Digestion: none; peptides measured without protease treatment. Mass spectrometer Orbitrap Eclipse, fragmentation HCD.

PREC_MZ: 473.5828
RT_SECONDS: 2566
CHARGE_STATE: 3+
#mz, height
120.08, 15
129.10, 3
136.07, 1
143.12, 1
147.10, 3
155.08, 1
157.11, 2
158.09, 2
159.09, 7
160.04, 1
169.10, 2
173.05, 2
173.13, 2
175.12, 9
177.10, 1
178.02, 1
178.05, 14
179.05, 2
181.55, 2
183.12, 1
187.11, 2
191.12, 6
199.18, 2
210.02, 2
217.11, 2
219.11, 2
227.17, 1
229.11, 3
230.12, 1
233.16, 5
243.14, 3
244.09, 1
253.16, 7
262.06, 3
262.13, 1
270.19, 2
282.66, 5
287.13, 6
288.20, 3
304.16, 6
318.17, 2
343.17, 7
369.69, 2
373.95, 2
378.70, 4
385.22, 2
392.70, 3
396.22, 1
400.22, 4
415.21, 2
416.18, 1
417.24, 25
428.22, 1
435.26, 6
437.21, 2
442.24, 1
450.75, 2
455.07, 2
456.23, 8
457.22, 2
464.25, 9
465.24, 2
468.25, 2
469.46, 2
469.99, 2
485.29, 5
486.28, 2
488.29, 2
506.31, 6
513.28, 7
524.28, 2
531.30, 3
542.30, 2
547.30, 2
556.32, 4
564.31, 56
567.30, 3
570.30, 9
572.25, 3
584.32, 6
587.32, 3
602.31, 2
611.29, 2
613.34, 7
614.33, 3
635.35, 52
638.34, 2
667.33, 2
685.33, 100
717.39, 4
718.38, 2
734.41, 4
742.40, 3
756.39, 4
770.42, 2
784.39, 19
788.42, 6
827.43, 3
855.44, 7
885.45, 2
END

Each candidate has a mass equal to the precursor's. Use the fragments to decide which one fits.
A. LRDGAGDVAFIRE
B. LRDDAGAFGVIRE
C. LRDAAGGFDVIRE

LRDGAGDVAFIRE, choice A.

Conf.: firm, 99%
Peak labels: 685.33 (b7) | 564.31 (y4) | 635.35 (y5) | 417.24 (y3) | 784.39 (b8) | 120.08 (F immonium) | 570.30 (b6) | 343.17 (b7^2) | 855.44 (b9) | 253.16 (b2-17) | 513.28 (b5) | 287.13 (y2-17) | 191.12 (AF-28 internal) | 304.16 (y2) | 485.29 (a5) | 282.66 (y4^2) | 734.41 (y6) | 400.22 (y3-17) | 717.39 (y6-17) | 392.70 (b8^2) | 827.43 (a9) | 219.11 (AF internal) | 385.22 (b3) | 318.17 (y5^2) | 270.19 (b2) | 542.30 (a6) | 442.24 (b4) | 428.22 (b9^2) | 244.09 (DGA internal)